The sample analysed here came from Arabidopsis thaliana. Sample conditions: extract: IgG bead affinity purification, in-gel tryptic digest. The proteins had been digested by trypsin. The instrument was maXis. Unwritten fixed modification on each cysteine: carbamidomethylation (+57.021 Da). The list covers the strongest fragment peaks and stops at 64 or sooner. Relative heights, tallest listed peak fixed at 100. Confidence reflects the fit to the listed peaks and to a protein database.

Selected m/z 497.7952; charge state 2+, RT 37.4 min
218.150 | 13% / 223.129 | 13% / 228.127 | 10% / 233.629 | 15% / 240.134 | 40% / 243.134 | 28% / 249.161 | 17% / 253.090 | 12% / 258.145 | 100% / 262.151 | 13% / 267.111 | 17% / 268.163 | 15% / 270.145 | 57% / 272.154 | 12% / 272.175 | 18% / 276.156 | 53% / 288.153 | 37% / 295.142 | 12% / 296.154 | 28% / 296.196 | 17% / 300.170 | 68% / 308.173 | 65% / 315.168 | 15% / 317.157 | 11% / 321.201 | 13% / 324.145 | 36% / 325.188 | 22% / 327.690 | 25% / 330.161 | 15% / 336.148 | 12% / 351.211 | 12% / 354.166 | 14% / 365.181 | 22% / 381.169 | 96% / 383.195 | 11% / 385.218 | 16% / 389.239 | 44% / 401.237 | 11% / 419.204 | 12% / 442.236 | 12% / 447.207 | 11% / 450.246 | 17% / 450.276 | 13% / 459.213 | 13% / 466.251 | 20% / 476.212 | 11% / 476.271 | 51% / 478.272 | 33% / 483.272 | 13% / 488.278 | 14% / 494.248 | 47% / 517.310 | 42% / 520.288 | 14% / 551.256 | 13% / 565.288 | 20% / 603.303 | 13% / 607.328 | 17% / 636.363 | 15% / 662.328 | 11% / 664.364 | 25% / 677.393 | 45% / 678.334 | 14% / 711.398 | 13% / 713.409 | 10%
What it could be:
1. GLLGHWLAK	very likely
Modified residues: none | Elemental formula: C48H75N13O10 | Precursor mass error: -0.1 ppm | Intensity explained: 11% | Backbone bonds with an ion: 5 of 8 | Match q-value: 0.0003
Fragment matches: 218.150 = y2; 327.690 = y5^2; 478.272 = b5; 517.310 = y4; 636.363 = a6; 664.364 = b6; 711.398 = y6